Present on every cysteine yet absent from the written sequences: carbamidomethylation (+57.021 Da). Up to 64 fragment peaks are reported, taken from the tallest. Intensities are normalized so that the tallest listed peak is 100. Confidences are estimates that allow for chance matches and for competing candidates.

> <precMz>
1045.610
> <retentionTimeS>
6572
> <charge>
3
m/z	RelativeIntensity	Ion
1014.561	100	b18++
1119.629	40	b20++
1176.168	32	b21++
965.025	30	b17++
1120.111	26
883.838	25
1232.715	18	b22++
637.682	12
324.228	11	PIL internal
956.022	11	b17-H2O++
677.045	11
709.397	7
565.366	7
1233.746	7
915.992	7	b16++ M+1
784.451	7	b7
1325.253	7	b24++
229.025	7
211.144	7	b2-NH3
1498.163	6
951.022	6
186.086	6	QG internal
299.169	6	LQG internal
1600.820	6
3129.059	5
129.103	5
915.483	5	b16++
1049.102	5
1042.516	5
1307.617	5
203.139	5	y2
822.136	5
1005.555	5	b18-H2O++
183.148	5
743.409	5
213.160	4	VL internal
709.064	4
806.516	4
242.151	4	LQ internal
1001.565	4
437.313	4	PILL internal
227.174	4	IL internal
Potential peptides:
* KVDLQSLPTRAYLDQTVVPILLQGLAVLA: 90%
Modified residues: none; Monoisotopic mass: 3133.8115 Da; Matched intensity: 64%; Bond coverage: 9 of 28; From protein: Protein dpy-30 homolog (DPY30, Q9C005); Position in protein: 45-73; Precursor neutral mass: 3133.808 Da; Stretches of unproven order: K1-L7, P8-T16, P19-I20, Q23-G24, L25-V27, L28-A29

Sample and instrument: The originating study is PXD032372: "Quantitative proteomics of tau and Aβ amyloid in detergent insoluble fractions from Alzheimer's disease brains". The sample under study is from Homo sapiens. Conditions of this sample: material: frontal cortex; clinical group: Alzheimer's disease. The protein sample was treated with Lys-N for digestion. The mass spectrometer used was Orbitrap Eclipse, with HCD as the fragmentation method.